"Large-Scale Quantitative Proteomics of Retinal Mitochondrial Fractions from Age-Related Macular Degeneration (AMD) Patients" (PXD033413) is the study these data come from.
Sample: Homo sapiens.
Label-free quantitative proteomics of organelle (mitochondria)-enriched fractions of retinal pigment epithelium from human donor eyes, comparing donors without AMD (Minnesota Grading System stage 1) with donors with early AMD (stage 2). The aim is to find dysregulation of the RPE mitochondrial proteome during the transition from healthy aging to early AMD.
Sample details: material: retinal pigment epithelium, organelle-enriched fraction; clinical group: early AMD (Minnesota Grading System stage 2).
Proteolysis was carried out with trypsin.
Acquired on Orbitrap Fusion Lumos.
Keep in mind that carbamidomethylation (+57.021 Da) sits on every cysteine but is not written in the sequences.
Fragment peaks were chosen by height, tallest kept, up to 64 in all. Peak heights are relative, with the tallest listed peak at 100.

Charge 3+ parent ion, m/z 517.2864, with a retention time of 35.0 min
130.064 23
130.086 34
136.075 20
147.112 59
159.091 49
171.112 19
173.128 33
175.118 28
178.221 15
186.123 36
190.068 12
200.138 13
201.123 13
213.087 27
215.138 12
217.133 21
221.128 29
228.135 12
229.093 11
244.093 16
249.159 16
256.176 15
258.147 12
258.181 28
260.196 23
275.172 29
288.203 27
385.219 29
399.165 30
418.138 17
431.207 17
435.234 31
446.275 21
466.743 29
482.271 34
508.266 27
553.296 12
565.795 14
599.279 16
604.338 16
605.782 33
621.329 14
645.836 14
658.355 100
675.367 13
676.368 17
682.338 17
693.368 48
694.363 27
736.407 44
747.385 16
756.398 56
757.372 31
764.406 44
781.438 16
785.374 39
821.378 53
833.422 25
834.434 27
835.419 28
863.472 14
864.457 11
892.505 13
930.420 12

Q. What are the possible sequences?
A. VREPPNAKPDWLK
Probability correct: 99%

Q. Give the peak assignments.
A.
130.086  y1-NH3
147.112  y1
159.091  immonium W
256.176  b2
260.196  y2
385.219  b3
399.165  PDW internal
446.275  y3
482.271  b4
645.836  b11 2+
658.355  y5
693.368  b6
736.407  a7
747.385  b7-NH3
764.406  b7
892.505  b8

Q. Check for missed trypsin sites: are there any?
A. Cleavage was missed after R2, for a total of 1.